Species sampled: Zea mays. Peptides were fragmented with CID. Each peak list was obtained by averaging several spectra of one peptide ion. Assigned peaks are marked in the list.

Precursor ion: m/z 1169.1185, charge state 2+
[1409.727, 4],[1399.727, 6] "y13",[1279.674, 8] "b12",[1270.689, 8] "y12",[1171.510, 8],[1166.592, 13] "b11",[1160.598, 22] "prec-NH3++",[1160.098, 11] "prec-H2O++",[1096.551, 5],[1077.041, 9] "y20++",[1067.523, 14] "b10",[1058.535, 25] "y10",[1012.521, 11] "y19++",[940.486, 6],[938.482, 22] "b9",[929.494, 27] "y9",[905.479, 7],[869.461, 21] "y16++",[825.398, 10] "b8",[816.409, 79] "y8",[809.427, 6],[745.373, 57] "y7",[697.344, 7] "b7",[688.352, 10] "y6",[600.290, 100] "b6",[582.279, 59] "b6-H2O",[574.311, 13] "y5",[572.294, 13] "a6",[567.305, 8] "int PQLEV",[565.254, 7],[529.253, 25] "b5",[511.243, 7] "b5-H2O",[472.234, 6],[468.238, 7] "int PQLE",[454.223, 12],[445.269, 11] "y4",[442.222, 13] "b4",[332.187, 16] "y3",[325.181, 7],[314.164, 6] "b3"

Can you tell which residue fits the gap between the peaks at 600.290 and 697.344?
The gap comes to 97.054. The residue that fits is proline (P), residue mass 97.053.

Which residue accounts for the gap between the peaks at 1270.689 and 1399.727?
gap=129.038; residue=glutamate (E); residue mass=129.043

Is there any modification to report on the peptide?
No modification to report.

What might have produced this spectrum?
ALEQSAPQLEVLEIAGNEINAK
Confidence: 0.99

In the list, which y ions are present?
y3, y4, y5, y6, y7, y8, y9, y10, y12, y13, y16, y19 and y20.

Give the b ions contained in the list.
b3, b4, b5, b6, b7, b8, b9, b10, b11 and b12.